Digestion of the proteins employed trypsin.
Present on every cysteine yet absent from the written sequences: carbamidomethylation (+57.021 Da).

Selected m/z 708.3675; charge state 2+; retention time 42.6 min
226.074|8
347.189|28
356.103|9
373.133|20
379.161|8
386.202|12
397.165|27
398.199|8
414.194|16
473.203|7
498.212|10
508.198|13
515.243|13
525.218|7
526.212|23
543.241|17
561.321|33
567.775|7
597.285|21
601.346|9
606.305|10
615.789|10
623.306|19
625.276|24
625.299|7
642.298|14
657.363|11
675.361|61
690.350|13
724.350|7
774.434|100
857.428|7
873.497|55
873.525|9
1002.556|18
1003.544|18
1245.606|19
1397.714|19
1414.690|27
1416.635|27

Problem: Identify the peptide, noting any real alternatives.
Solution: GLNEEVVNTLAEK
Confidence in the match: 99%

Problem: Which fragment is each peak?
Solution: 347.189 [y3+]; 373.133 [int(NEE)]; 386.202 [a4+]; 397.165 [b4-NH3+]; 414.194 [b4+]; 515.243 [a5+]; 525.218 [b5-H2O+]; 526.212 [b5-NH3+]; 543.241 [b5+]; 561.321 [y5+]; 623.306 [y11++]; 625.276 [b6-NH3+]; 642.298 [b6+]; 657.363 [y6-H2O+]; 675.361 [y6+]; 724.350 [b7-NH3+]; 774.434 [y7+]; 873.497 [y8+]; 1002.556 [y9+]; 1245.606 [y11+]

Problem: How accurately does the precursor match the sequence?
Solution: The calculated m/z comes out at 708.3725, for an error of -7.0 ppm.

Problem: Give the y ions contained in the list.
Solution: y3, y5, y6, y7, y8, y9 and y11.

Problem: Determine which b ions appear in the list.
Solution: b4, b5 and b6.

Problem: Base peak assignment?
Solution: m/z 774.434 represents y7+, namely the last 7 residues (VNTLAEK), charge 1+.